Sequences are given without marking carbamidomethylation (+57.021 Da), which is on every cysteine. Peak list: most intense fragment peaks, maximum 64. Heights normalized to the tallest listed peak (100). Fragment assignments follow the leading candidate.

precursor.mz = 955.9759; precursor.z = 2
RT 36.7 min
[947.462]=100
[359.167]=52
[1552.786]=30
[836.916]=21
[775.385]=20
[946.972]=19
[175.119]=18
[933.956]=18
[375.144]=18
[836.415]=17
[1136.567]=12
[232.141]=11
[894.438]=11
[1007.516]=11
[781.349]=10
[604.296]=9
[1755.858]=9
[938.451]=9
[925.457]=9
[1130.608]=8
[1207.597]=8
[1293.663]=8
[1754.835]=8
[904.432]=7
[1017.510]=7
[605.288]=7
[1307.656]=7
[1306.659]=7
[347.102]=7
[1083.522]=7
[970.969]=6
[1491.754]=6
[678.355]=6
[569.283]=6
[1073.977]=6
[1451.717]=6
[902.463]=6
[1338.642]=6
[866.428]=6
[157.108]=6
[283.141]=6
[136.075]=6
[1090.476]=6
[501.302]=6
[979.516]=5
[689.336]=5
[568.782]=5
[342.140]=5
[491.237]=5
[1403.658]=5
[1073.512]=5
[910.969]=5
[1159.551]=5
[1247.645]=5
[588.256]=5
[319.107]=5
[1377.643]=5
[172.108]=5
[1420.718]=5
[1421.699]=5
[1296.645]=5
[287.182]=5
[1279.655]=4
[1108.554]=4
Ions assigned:
175.119 y1
232.141 y2
491.237 y4
605.288 y5
775.385 y7
904.432 y8
1017.510 y9
1130.608 y10
1293.663 y11
1451.717 y13
1552.786 y14
1754.835 y16
359.167 b3
781.349 b7
894.438 b8
1007.516 b9
1136.567 b10
568.782 b10^2
1207.597 b11
604.296 b11^2
1306.659 b12
1420.718 b13
157.108 y1-H2O
375.144 y3-NH3
588.256 y5-NH3
689.336 y12-NH3^2
342.140 b3-NH3
1403.658 b13-NH3
979.516 a9
946.972 prec-H2O^2
947.462 prec-NH3^2
136.075 Y immonium
569.283 b10^2 isotope
1307.656 b12 isotope
Rank 1: RSDTGTYIIEAVNVCGR
Reliability: 99%
Modifications: only the fixed ones
Monoisotopic mass: 1909.9316 Da
Matched intensity: 68%
Bond coverage: 13 of 16
Precursor neutral mass: 1909.937 Da

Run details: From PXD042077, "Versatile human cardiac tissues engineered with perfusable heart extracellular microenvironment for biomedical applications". Species: Sus scrofa domesticus. Decellularized porcine heart extracellular matrix (HEM) hydrogel, used as a scaffold for engineered human cardiac tissues, was profiled by bottom-up proteomics. The design tests reproducibility across production batches from one donor (A#1–A#3) and across different donor hearts (A, B, C). The sample: material: decellularized heart extracellular matrix hydrogel. Enzyme: trypsin. Recorded with HCD fragmentation (instrument: Q Exactive HF).